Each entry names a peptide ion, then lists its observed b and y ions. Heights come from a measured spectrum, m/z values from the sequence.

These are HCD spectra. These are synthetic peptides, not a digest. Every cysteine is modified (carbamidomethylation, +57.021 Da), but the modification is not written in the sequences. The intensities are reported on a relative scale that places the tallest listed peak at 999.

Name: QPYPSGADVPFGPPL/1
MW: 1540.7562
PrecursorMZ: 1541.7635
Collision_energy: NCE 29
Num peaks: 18
229.155 52 y2
326.207 304 y3
383.229 148 y4
389.182 29 b3
530.297 14 y5
573.267 27 b5
627.350 999 y6
701.325 16 b7
726.419 105 y7
816.352 42 b8
915.421 197 b9
1153.589 121 y12
1159.542 26 b11
1216.563 59 b12
1313.616 25 b13
1316.652 30 y13
1410.669 15 b14
1413.705 11 y14

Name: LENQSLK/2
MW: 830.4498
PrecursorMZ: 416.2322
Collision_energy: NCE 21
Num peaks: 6
147.113 169 y1
243.134 300 b2
295.169 234 y5^2
485.235 161 b4
589.330 999 y5
718.373 84 y6

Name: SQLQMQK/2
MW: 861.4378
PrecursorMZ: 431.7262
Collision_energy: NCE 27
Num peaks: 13
147.113 135 y1
216.098 648 b2
267.639 2 y4^2
275.171 94 y2
324.181 14 y5^2
329.182 75 b3
388.210 18 y6^2
406.212 268 y3
457.241 27 b4
534.270 220 y4
588.281 23 b5
647.354 999 y5
775.413 16 y6

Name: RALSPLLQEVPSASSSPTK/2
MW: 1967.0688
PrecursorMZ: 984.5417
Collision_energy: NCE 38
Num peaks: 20
147.113 243 y1
248.160 310 y2
345.213 999 y3
428.262 99 b4
432.245 251 y4
504.795 90 b9^2
519.277 101 y5
606.309 127 y6
638.398 215 b6
677.346 43 y7
751.482 219 b7
861.431 432 y9
879.541 130 b8
960.500 65 y10
1008.584 812 b9
1107.652 562 b10
1291.737 28 b12
1362.774 89 b13
1449.806 34 b14
1623.870 86 b16

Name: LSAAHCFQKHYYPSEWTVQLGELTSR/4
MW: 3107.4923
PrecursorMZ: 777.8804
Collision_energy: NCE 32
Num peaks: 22
175.119 149 y1
201.123 124 b2
262.151 57 y2
363.199 115 y3
452.248 41 y8^2
476.283 157 y4
480.257 44 b5
605.325 133 y5
662.347 999 y6
672.319 63 b11^2
753.851 118 b12^2
775.431 506 y7
787.356 57 b7
845.893 39 b14^2
903.489 427 y8
910.415 204 b15^2
915.414 43 b8
1002.558 91 y9
1003.454 124 b16^2
1053.978 134 b17^2
1103.512 72 b18^2
1506.695 53 b12

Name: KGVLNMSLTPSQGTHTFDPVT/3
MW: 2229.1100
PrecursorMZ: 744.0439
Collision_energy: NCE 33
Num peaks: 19
110.071 138 imm(H)
120.066 531 y1
219.134 34 y2
285.192 63 b3
316.187 94 y3
365.699 21 b7^2
398.276 100 b4
472.765 62 b9^2
512.319 56 b5
643.360 152 b6
730.392 113 b7
776.401 105 b15^2
826.925 123 b16^2
843.476 242 b8
900.459 45 b17^2
944.523 332 b9
957.973 999 b18^2
974.458 25 y9
1006.499 79 b19^2

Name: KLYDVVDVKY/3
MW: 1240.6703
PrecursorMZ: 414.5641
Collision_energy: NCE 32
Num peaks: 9
182.081 165 y1
242.186 126 b2
310.176 953 y2
405.250 249 b3
409.245 195 y3
520.277 999 b4
524.271 500 y4
619.345 733 b5
623.340 78 y5

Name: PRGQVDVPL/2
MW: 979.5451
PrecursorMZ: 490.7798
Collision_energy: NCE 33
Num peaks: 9
132.102 36 y1
229.155 859 y2
254.161 20 b2
327.172 71 b6^2
328.223 20 y3
439.241 16 b4
538.310 24 b5
653.337 999 b6
752.405 440 b7

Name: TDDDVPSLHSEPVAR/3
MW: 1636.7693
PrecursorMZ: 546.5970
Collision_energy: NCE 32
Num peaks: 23
175.119 34 y1
217.082 198 b2
221.642 3 y4^2
246.156 8 y2
332.109 55 b3
345.224 4 y3
398.209 134 y7^2
442.277 122 y4
447.136 103 b4
454.751 60 y8^2
498.267 67 y9^2
546.793 999 y10^2
571.320 51 y5
596.328 160 y11^2
653.841 54 y12^2
658.352 252 y6
711.355 134 y13^2
768.868 54 y14^2
795.411 189 y7
908.495 33 y8
980.432 5 b9
995.527 50 y9
1092.580 160 y10

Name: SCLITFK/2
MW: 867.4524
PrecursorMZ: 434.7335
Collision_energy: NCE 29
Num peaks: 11
147.113 257 y1
248.070 596 b2
294.181 367 y2
361.154 130 b3
391.217 116 y6^2
395.229 650 y3
474.238 7 b4
508.313 475 y4
575.286 5 b5
621.397 999 y5
781.428 125 y6

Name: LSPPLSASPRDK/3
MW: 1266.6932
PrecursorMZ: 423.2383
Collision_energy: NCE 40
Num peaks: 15
147.113 999 y1
201.123 272 b2
258.150 70 y4^2
298.176 78 b3
380.701 51 y7^2
395.229 63 b4
437.243 98 y8^2
485.769 132 y9^2
515.294 138 y4
534.296 150 y10^2
602.326 111 y5
673.363 130 y6
760.395 583 y7
873.479 274 y8
970.532 189 y9

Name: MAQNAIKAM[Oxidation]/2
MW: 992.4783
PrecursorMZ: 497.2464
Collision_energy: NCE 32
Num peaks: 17
166.053 413 y1
203.085 233 b2
237.090 259 y2
275.157 14 y5^2
331.143 151 b3
365.185 999 y3
396.208 29 y7^2
431.726 11 y8^2
445.186 28 b4
478.269 461 y4
516.224 71 b5
549.307 362 y5
629.308 45 b6
663.349 495 y6
791.408 78 y7
828.440 57 b8
862.445 99 y8